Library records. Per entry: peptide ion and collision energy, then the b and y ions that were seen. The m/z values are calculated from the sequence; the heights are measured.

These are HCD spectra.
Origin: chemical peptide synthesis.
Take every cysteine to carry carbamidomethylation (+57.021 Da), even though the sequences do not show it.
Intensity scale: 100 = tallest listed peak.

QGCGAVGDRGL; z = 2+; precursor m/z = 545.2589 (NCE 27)
132.102 / 1 y1+
186.087 / 7 b2+
189.123 / 2 y2+
308.674 / 1 y6++
345.224 / 7 y3+
346.118 / 10 b3+
372.704 / 1 y8++
403.139 / 1 b4+
451.201 / 1 b9++
452.719 / 11 y9++
460.251 / 6 y4+
474.177 / 4 b5+
479.712 / 4 b10++
481.230 / 1 y10++
517.273 / 100 y5+
573.245 / 3 b6+
616.341 / 57 y6+
687.378 / 16 y7+
744.400 / 36 y8+
904.431 / 14 y9+
961.452 / 10 y10+

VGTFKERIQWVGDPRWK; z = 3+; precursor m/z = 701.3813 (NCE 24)
147.113 / 1 y1+
258.145 / 1 b3+
530.301 / 1 b9++
586.346 / 11 y4+
623.341 / 1 b10++
672.875 / 1 b11++
701.373 / 100 y5+
701.385 / 100 b12++
758.394 / 1 y6+
758.899 / 17 b13++
857.463 / 1 y7+
923.000 / 1 y14++

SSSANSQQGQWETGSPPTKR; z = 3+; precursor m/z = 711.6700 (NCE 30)
175.071 / 40 b2+
175.119 / 24 y1+
262.103 / 10 b3+
299.687 / 31 y5++
333.140 / 9 b4+
343.203 / 7 y6++
371.714 / 5 y7++
422.238 / 18 y8++
447.183 / 10 b5+
486.759 / 9 y9++
501.314 / 14 y4+
534.215 / 7 b6+
579.799 / 17 y10++
598.367 / 100 y5+
662.274 / 5 b7+
672.339 / 66 y12++
685.399 / 18 y6+
736.368 / 50 y13++
742.421 / 58 y7+
800.397 / 37 y14++
843.468 / 70 y8+
843.913 / 75 y15++
900.935 / 73 y16++
936.453 / 44 y17++
972.511 / 41 y9+
979.969 / 51 y18++
1023.485 / 7 y19++
1158.590 / 24 y10+
1343.670 / 13 y12+

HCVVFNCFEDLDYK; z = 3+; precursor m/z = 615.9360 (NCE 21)
147.113 / 8 y1+
310.176 / 17 y2+
379.176 / 24 b6++
397.165 / 10 b3+
425.203 / 12 y3+
459.191 / 46 b7++
465.216 / 20 y7++
496.234 / 78 b4+
538.287 / 5 y4+
545.232 / 24 y8++
602.253 / 10 y9++
643.302 / 39 b5+
653.314 / 45 y5+
675.787 / 3 y10++
757.345 / 31 b6+
782.357 / 100 y6+
917.376 / 30 b7+
929.425 / 72 y7+
1089.456 / 16 y8+

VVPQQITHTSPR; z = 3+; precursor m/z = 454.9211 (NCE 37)
175.119 / 14 y1+
199.144 / 32 b2+
272.172 / 23 y2+
299.159 / 19 y5++
349.683 / 17 y6++
359.204 / 36 y3+
406.225 / 4 y7++
460.251 / 85 y4+
470.254 / 8 y8++
534.283 / 7 y9++
582.810 / 14 y10++
597.310 / 60 y5+
698.358 / 100 y6+
811.442 / 72 y7+
939.501 / 72 y8+
1067.559 / 14 y9+

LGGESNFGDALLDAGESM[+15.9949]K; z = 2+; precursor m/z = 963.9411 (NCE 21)
147.113 / 8 y1+
171.113 / 2 b2+
228.134 / 4 b3+
294.148 / 13 y2+
357.177 / 31 b4+
381.180 / 44 y3+
444.209 / 12 b5+
510.223 / 13 y4+
558.252 / 24 b6+
567.244 / 57 y5+
638.281 / 71 y6+
705.320 / 43 b7+
753.308 / 100 y7+
762.342 / 6 b8+
785.856 / 6 y15++
850.378 / 6 y16++
866.392 / 83 y8+
877.369 / 33 b9+
878.888 / 21 y17++
907.399 / 17 y18++
948.406 / 23 b10+
979.477 / 45 y9+
1050.514 / 38 y10+
1061.490 / 29 b11+
1165.541 / 18 y11+
1174.574 / 27 b12+
1222.562 / 87 y12+
1289.601 / 26 b13+
1360.638 / 11 b14+
1369.630 / 30 y13+
1483.673 / 15 y14+
1546.702 / 10 b16+
1570.705 / 18 y15+

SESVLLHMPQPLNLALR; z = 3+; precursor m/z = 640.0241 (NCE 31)
175.119 / 6 y1+
217.082 / 51 b2+
288.203 / 2 y2+
304.114 / 13 b3+
359.240 / 6 y3+
383.708 / 2 b7++
398.756 / 23 y7++
403.182 / 2 b4+
472.324 / 9 y4+
497.755 / 1 b9++
511.311 / 4 y9++
516.266 / 1 b5+
561.784 / 1 b10++
576.832 / 4 y10++
586.367 / 39 y5+
610.311 / 2 b11++
629.350 / 1 b6+
645.361 / 16 y11++
699.451 / 13 y6+
701.903 / 7 y12++
758.445 / 13 y13++
766.409 / 7 b7+
796.504 / 100 y7+
807.979 / 6 y14++
851.495 / 34 y15++
897.450 / 16 b8+
924.562 / 5 y8+
994.503 / 2 b9+
1021.615 / 100 y9+
1122.561 / 12 b10+
1152.656 / 28 y10+
1289.715 / 9 y11+
1402.799 / 1 y12+

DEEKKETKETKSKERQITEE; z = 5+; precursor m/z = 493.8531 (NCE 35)
148.060 / 100 y1+
245.077 / 32 b2+
277.103 / 2 y2+
315.658 / 1 b5++
374.119 / 3 b3+
378.151 / 1 y3+
380.180 / 2 b6++
430.703 / 1 b7++
449.565 / 3 b11+++
493.255 / 1 y12+++
494.751 / 21 b8++
521.274 / 5 b13+++
559.272 / 5 b9++
560.286 / 3 y9++
564.288 / 2 b14+++
609.796 / 1 b10++
616.322 / 3 b15+++
630.309 / 2 b5+
659.008 / 4 b16+++
673.844 / 2 b11++
674.857 / 1 y11++
696.703 / 5 b17+++
730.385 / 9 b18+++
759.352 / 4 b6+
860.400 / 1 b7+